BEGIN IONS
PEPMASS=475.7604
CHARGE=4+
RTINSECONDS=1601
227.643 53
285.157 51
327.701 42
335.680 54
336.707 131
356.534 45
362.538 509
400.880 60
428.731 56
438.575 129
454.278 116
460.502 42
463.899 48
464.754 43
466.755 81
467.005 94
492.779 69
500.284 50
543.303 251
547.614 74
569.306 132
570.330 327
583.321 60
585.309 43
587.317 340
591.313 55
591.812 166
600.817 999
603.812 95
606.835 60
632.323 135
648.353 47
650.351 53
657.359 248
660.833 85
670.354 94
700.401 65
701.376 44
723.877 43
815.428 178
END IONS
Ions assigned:
600.817 y(11) 2+
362.538 y(10) 3+
587.317 b(5)
543.303 y(10) 2+
657.359 y(12) 2+
815.428 b(7)
591.812 y(11)-H2O 2+
569.306 b(5)-H2O
438.575 y(12) 3+
454.278 y(4)
670.354 y(6)
547.614 b(15) 3+
492.779 y(9) 2+
700.401 b(6)
583.321 y(5)
606.835 b(11)-H2O 2+
400.880 y(11) 3+
428.731 y(8) 2+
335.680 y(6) 2+
650.351 b(12)-H2O 2+
227.643 y(4) 2+
285.157 b(5)-H2O 2+
500.284 b(4)
648.353 y(12)-H2O 2+
723.877 b(13) 2+
585.309 b(16) 3+
Peptide: IRETSLDTKSVSEGHLK 0.99
PTMs: none | Elemental formula: C80H138N24O29 | Backbone bonds with an ion: 11 of 16 | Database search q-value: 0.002 | Source protein: Glial fibrillary acidic protein (GFAP, P14136) | Location: 389-405 | Neutral mass: 1899.012 Da | Residues whose order the peaks leave open: I1-T4, S10-V11, G14-H15

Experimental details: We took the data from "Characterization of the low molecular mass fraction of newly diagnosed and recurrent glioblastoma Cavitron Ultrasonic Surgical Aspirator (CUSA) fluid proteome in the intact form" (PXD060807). Species sampled: Homo sapiens. Pilot peptidomic study of the low molecular mass (<10 kDa) fraction of ultrasonic surgical aspirator (CUSA) fluid from newly diagnosed and recurrent glioblastoma. Fluid was pooled by tumor state and collection zone: tumor core, the 5-ALA fluorescent periphery and the non-fluorescent periphery. Each of the six pools was analysed intact by LC-MS in technical triplicate. The sample: material: CUSA fluid from 5-ALA negative periphery; clinical group: newly diagnosed glioblastoma; extract: <10 kDa filtrate, intact peptides (FASP); pooling: pooled across patients. Peptides analyzed as is, no protease digest. Run on LTQ Orbitrap Elite.